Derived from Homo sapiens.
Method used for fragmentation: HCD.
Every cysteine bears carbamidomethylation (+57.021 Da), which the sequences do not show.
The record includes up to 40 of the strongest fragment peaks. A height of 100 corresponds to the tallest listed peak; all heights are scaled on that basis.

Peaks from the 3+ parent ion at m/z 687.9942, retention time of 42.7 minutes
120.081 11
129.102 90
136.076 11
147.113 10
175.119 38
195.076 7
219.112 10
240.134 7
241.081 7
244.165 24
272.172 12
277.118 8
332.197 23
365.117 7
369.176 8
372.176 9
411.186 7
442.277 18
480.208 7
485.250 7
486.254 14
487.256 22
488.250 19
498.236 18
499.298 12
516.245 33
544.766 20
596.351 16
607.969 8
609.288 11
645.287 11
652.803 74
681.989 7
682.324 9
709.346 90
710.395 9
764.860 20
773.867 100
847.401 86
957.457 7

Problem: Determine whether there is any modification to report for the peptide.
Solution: Yes, report cyclisation to pyroglutamate on the N-terminus.

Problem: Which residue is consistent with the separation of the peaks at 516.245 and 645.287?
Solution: The distance between the peaks is 129.042, which fits the residue mass of glutamate (E), 129.043.

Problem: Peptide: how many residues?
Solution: Its length is 17 residues.

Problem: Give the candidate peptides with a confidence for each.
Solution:
#1 (-17.03)-QEKFELSENCSERPGLR (prob. 99%)

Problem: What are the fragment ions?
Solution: y13++ at 773.867; y12++ at 709.346; y14++ at 847.401; y11++ at 652.803; y1 at 175.119; b4 at 516.245; y9++ at 544.766; y13-H2O++ at 764.860; a4 at 488.250; b4-H2O at 498.236; y4 at 442.277; b5 at 645.287; y10++ at 609.288; immonium F at 120.081; precursor-NH3+++ at 682.324; y6-NH3 at 710.395; b3 at 369.176; internal FE at 277.118; y15+++ at 607.969; y8-NH3 at 957.457; b2 at 241.081; precursor-H2O+++ at 681.989